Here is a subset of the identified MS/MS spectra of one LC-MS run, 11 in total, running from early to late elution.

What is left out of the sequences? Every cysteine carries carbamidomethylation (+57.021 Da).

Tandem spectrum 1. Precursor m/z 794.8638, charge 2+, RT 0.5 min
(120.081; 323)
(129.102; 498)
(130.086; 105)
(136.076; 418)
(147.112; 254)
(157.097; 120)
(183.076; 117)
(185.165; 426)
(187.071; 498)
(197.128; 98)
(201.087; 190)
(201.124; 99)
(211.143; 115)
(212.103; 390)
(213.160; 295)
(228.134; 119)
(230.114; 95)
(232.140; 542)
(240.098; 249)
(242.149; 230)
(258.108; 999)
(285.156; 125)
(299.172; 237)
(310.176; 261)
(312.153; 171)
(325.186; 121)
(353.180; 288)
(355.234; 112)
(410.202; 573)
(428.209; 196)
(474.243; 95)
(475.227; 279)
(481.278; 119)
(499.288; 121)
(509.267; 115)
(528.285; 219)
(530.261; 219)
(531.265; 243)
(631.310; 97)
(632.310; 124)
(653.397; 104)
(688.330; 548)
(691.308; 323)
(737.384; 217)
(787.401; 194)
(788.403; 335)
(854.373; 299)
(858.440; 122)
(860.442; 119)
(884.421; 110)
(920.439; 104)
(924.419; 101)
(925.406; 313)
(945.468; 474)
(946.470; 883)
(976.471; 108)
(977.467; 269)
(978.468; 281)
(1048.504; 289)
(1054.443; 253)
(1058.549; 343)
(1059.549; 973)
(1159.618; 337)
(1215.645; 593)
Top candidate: EAEFDIM[Oxidation]FGEGISK
Probability: 90%
Elemental formula: C70H105N15O25S | Calculated mass: 1587.7127 Da
Ion assignments: 147.112 y1; 737.384 y7; 884.421 y8; 201.087 b2; 129.102 y1-H2O; 130.086 y1-NH3; 183.076 b2-H2O; 120.081 imm(F)

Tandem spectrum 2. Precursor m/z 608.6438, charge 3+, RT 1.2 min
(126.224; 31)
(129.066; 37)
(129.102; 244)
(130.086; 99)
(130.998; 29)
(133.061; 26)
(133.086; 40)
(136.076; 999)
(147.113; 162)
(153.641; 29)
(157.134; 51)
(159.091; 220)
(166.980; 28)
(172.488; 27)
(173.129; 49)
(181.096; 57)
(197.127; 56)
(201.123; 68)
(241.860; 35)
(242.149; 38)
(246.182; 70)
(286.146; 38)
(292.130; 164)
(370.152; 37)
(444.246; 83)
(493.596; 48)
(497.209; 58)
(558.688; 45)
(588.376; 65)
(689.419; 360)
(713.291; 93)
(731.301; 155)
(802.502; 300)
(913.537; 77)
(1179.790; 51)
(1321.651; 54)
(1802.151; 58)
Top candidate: QAWESEYQITTQLVK
Probability: 90%
Elemental formula: C82H126N20O27 | Calculated mass: 1822.9101 Da
Ion assignments: 147.113 y1; 246.182 y2; 588.376 y5; 689.419 y6; 802.502 y7; 731.301 b6; 129.102 y1-H2O; 130.086 y1-NH3; 913.537 y8-NH3; 497.209 b4-H2O; 713.291 b6-H2O; 242.149 int. QI; 292.130 int. YQ; 444.246 int. QITT; 136.076 imm(Y); 159.091 imm(W)

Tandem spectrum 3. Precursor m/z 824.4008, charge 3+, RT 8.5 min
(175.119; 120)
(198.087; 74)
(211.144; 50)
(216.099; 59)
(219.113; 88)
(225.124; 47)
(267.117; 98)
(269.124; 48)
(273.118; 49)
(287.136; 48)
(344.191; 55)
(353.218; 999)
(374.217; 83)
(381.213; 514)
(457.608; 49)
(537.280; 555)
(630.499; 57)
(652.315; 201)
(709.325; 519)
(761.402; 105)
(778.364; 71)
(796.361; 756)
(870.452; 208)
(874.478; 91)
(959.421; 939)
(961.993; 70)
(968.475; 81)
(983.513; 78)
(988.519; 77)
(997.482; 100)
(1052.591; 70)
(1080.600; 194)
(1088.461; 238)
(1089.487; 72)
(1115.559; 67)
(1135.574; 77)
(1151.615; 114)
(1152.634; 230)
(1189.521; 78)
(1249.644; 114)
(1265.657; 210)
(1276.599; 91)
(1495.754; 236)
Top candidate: QLGVFGERPIANTEYSGDYAQR
Probability: 90%
Elemental formula: C108H163N31O36 | Calculated mass: 2470.1877 Da
Ion assignments: 175.119 y1; 374.217 y3; 537.280 y4; 652.315 y5; 709.325 y6; 796.361 y7; 959.421 y8; 1088.461 y9; 1189.521 y10; 1115.559 y20++; 778.364 y7-H2O; 225.124 b2-NH3; 381.213 b4-NH3; 870.452 b8-NH3; 1080.600 b10-NH3; 1151.615 b11-NH3; 1265.657 b12-NH3; 1495.754 b14-NH3; 198.087 int. NT-H2O; 211.144 int. PI; 216.099 int. NT; 269.124 int. ANT-H2O; 287.136 int. ANT

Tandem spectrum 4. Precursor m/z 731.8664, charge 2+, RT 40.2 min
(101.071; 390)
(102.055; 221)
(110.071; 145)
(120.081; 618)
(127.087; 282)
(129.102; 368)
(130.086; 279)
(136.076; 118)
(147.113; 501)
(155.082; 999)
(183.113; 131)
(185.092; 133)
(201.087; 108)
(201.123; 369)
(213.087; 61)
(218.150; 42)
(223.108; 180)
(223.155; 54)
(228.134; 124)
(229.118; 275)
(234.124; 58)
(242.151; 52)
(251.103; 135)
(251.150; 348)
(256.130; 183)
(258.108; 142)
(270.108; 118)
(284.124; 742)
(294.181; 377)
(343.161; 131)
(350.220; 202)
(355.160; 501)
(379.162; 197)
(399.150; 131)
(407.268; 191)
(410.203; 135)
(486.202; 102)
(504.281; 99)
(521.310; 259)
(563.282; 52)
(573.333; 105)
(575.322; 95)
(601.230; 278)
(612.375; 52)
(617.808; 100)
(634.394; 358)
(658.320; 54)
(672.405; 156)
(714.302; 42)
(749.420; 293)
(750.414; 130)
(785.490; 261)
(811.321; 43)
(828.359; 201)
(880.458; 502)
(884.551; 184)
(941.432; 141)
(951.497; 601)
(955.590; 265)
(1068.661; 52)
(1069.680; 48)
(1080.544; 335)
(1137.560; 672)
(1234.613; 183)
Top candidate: IDPGEAMDINLFK
Probability: 99%
Elemental formula: C65H103N15O21S | Calculated mass: 1461.7174 Da
Ion assignments: 147.113 y1; 294.181 y2; 407.268 y3; 521.310 y4; 634.394 y5; 749.420 y6; 880.458 y7; 951.497 y8; 1080.544 y9; 1137.560 y10; 1234.613 y11; 617.808 y11++; 229.118 b2; 129.102 y1-H2O; 130.086 y1-NH3; 504.281 y4-NH3; 811.321 b8-H2O; 201.123 a2; 127.087 int. PG-CO; 155.082 int. PG; 185.092 int. DP-CO; 201.087 int. EA; 213.087 int. DP; 228.134 int. IN; 258.108 int. GEA; 270.108 int. DPG; 284.124 int. PGE; 343.161 int. DIN; 355.160 int. PGEA; 399.150 int. DPGE; 486.202 int. PGEAM; 601.230 int. PGEAMD; 102.055 imm(E); 120.081 imm(F); 750.414 y6 13C

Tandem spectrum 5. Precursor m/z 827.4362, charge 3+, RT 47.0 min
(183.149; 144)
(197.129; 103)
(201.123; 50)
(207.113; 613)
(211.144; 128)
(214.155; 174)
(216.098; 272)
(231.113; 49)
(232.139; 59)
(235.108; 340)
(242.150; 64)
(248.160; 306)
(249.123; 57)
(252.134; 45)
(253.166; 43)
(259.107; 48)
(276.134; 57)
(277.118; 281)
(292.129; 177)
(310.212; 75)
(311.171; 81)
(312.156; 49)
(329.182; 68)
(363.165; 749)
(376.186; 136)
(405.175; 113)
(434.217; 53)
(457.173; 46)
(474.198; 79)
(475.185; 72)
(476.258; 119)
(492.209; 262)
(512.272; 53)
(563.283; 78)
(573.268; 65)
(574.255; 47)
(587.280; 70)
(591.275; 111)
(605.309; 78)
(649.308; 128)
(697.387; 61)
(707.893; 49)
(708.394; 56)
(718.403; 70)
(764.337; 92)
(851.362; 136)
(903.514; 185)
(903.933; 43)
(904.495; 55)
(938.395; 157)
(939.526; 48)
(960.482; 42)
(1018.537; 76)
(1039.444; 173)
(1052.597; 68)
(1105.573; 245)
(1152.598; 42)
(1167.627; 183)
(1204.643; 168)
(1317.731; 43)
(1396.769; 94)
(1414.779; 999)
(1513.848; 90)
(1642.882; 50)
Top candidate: AYQISQFEVPIVSDGKLEIDTK
Probability: 99%
Elemental formula: C112H178N26O37 | Calculated mass: 2479.2846 Da
Ion assignments: 248.160 y2; 605.309 y5; 718.403 y6; 903.514 y8; 1018.537 y9; 1105.573 y10; 1204.643 y11; 1317.731 y12; 1414.779 y13; 707.893 y13++; 1513.848 y14; 1642.882 y15; 235.108 b2; 363.165 b3; 563.283 b5; 1396.769 y13-H2O; 207.113 a2; 183.149 int. PI-CO; 197.129 int. VP; 201.123 int. IS; 211.144 int. PI; 214.155 int. QI-CO; 216.098 int. SQ; 242.150 int. QI; 249.123 int. FE-CO; 259.107 int. FE-H2O; 276.134 int. QF; 277.118 int. FE; 292.129 int. YQ; 310.212 int. VPI; 311.171 int. QIS-H2O; 329.182 int. QIS; 376.186 int. FEV; 405.175 int. QFE; 492.209 int. SQFE; 512.272 int. PIVSD; 708.394 y13++ 13C

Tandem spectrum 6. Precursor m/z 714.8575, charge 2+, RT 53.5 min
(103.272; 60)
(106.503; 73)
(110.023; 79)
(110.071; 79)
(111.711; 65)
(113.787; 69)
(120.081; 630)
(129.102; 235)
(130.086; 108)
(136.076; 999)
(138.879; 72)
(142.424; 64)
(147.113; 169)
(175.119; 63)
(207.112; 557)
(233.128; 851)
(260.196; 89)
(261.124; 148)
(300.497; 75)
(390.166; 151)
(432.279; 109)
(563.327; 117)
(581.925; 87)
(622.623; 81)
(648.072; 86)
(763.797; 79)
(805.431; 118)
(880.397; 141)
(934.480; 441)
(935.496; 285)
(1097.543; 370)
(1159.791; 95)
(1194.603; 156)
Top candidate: YAPYEEIMATLK
Probability: 99%
Elemental formula: C66H101N13O20S | Calculated mass: 1427.7007 Da
Ion assignments: 147.113 y1; 260.196 y2; 432.279 y4; 563.327 y5; 805.431 y7; 934.480 y8; 1097.543 y9; 1194.603 y10; 129.102 y1-H2O; 130.086 y1-NH3; 207.112 a2; 233.128 int. PY-CO; 261.124 int. PY; 390.166 int. PYE; 136.076 imm(Y); 935.496 y8 13C

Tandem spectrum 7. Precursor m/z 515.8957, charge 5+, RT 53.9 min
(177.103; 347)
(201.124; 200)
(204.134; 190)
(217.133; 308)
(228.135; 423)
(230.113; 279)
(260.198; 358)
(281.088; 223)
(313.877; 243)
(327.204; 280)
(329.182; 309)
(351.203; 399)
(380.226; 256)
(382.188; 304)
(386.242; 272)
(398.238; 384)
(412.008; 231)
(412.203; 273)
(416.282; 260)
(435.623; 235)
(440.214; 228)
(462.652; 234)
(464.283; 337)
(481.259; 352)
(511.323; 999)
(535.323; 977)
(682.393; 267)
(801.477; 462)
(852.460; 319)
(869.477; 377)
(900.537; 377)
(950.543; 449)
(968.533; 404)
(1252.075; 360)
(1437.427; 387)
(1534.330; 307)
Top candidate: KPATLETGAVVQVPFHVLEGEIIK
Probability: 90%
Elemental formula: C119H195N29O34 | Calculated mass: 2574.4421 Da
Ion assignments: 260.198 y2; 801.477 y7; 900.537 y8; 398.238 b4; 511.323 b5; 869.477 b9; 968.533 b10; 682.393 y12-NH3++; 380.226 b4-H2O; 852.460 b9-NH3; 950.543 b10-H2O; 228.135 int. GAV; 230.113 int. TGA; 327.204 int. VVQ; 329.182 int. TGAV; 382.188 int. PFH; 481.259 int. VPFH

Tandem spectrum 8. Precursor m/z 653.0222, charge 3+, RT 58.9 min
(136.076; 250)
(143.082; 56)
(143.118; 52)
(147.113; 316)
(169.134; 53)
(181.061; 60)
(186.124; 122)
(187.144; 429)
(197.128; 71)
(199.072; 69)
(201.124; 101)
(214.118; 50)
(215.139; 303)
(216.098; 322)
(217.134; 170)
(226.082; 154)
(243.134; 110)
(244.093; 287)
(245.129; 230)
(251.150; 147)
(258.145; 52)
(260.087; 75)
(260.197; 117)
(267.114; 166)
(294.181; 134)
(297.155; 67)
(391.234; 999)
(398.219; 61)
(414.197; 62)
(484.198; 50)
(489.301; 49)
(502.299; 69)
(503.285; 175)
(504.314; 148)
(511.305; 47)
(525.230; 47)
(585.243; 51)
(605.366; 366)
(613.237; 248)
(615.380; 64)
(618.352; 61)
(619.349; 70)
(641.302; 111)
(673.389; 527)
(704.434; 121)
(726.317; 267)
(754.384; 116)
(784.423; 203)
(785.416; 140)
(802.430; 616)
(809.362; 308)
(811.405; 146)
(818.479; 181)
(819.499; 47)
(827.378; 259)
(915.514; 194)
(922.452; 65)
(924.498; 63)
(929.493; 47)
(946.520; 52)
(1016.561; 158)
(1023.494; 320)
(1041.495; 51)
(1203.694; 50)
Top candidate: NEFLHLGLSGANVTLPFK
Probability: 99%
Elemental formula: C91H141N23O25 | Calculated mass: 1956.0469 Da
Ion assignments: 147.113 y1; 294.181 y2; 391.234 y3; 504.314 y4; 605.366 y5; 704.434 y6; 818.479 y7; 946.520 y9; 1203.694 y12; 244.093 b2; 641.302 b5; 754.384 b6; 811.405 b7; 924.498 b8; 929.493 y9-NH3; 1016.561 y10-NH3; 226.082 b2-H2O; 216.098 a2; 258.145 int. GLS; 398.219 int. FLH; 511.305 int. FLHL
Looks chimeric with: SMQHEITLTIEGLNELK, charge 3, m/z 652.68; its peaks: 260.197 y2; 484.198 b4; 503.285 y4; 613.237 b5; 673.389 y6; 726.317 b6; 802.430 y7; 827.378 b7; 915.514 y8; 1041.495 b9

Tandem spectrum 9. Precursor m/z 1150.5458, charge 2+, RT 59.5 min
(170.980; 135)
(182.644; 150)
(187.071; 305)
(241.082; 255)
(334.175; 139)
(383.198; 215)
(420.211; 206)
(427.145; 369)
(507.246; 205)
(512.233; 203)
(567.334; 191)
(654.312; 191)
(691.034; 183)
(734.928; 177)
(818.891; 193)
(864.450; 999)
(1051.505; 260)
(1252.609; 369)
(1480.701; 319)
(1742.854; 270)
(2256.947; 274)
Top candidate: EEEGIYVDITTGEPLFSSADK
Probability: 90%
Elemental formula: C101H154N22O39 | Calculated mass: 2299.0744 Da
Ion assignments: 420.211 y4; 507.246 y5; 654.312 y6; 864.450 y8; 1252.609 y12; 1742.854 y16; 241.082 b2-H2O; 427.145 b4-H2O; 187.071 int. EG; 334.175 int. GIY

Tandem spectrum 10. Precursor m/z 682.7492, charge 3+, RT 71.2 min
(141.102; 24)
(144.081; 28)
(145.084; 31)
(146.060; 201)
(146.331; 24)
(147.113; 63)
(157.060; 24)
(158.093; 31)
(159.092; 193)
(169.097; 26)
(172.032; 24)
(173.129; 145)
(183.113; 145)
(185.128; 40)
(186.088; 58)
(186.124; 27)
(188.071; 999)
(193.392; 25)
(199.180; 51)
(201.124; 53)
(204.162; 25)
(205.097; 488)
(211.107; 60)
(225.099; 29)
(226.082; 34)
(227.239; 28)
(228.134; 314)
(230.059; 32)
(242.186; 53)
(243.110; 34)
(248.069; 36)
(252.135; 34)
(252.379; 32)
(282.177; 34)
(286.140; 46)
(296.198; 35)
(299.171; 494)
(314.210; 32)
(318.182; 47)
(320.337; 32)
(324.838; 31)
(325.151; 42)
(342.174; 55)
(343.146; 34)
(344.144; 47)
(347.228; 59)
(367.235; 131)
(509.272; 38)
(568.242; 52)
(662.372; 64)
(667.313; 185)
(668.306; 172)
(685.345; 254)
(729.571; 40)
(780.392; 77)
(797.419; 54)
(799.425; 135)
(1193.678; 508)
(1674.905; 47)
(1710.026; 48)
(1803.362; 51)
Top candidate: INALLSLKPALLHSLDSLK
Probability: 90%
Elemental formula: C94H164N24O26 | Calculated mass: 2045.2249 Da
Ion assignments: 147.113 y1; 347.228 y3; 662.372 y6; 799.425 y7; 1193.678 y11; 228.134 b2; 299.171 b3; 242.186 y2-H2O; 211.107 b2-NH3; 282.177 int. PAL; 296.198 int. LLS-H2O; 314.210 int. LLS

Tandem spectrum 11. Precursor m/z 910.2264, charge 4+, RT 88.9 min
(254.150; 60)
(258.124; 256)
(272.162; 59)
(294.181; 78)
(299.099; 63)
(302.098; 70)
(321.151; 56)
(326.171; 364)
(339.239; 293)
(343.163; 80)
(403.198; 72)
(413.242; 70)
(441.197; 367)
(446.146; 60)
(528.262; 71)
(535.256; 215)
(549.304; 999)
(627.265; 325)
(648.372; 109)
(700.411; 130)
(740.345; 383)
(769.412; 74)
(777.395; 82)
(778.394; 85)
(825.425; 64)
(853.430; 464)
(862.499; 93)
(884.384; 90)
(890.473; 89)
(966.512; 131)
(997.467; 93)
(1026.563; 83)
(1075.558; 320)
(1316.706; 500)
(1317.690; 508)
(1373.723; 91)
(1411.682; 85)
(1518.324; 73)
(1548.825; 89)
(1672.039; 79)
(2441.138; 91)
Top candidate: WAPEVDGEILINDSELTTPLKPGHYTIVPSAFK
Probability: 90%
Elemental formula: C168H257N39O51 | Calculated mass: 3636.8716 Da
Ion assignments: 294.181 y2; 549.304 y5; 648.372 y6; 862.499 y8; 1316.706 y12; 258.124 b2; 884.384 b8; 997.467 b9; 302.098 int. DGE; 326.171 int. PEV; 339.239 int. PLK; 343.163 int. IND; 403.198 int. PSAF; 413.242 int. GEIL; 441.197 int. PEVD; 446.146 int. NDSE; 627.265 int. PEVDGE; 1317.690 y12 13C

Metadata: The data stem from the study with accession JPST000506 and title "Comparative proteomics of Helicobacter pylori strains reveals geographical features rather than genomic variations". Recorded for this sample: organism: Helicobacter pylori. The digest was prepared with trypsin.